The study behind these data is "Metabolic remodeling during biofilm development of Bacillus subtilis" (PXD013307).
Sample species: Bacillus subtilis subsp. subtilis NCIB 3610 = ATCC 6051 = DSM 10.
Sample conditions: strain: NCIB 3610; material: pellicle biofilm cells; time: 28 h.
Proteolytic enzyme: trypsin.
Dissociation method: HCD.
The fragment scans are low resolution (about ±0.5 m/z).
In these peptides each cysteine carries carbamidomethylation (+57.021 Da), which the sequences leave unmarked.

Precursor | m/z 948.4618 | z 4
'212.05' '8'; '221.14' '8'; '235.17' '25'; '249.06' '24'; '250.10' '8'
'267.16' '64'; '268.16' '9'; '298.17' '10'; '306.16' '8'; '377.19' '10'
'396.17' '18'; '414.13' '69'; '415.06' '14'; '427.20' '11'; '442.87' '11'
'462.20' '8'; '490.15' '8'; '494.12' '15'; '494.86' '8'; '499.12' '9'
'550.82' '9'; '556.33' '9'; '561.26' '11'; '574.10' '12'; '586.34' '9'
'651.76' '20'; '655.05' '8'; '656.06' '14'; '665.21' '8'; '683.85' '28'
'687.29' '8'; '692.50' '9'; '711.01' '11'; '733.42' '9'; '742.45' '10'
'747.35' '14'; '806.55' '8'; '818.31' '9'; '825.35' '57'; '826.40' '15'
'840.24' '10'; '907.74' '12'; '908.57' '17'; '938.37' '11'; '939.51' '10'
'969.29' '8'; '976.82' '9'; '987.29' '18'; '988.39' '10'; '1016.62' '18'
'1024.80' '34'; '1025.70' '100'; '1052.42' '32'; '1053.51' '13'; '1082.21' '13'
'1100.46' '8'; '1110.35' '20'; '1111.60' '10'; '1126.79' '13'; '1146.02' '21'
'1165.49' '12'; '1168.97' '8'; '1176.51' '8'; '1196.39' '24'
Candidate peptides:
#1 EHFPEAEM[+15.9949]IAGTATAGIPHAALAADHLNLPMCYVR (confidence 0.99)
Elemental formula: C166H256N46O50S3
Calculated mass: 3789.8066 Da
Mass error: +3.0 ppm
Matched intensity: 50%
Organism: Bacillus subtilis
Neutral mass: 3789.818 Da
Labelled peaks:
249.06 → b2-H2O
267.16 → b2
396.17 → b3-H2O
414.13 → b3
415.06 → b3 13C
494.12 → b8²⁺ or b4-NH3
550.82 → b9²⁺
586.34 → b10²⁺
665.21 → b12²⁺
825.35 → y6
826.40 → y6 13C
840.24 → b7
938.37 → y7
969.29 → b8-H2O
987.29 → b8
988.39 → b8 13C
1024.80 → b20²⁺ or y18²⁺
1052.42 → y8
1053.51 → y8 13C
1100.46 → b9
1110.35 → y20²⁺
1126.79 → y32³⁺
1146.02 → y21²⁺
1165.49 → y9
1196.39 → y22²⁺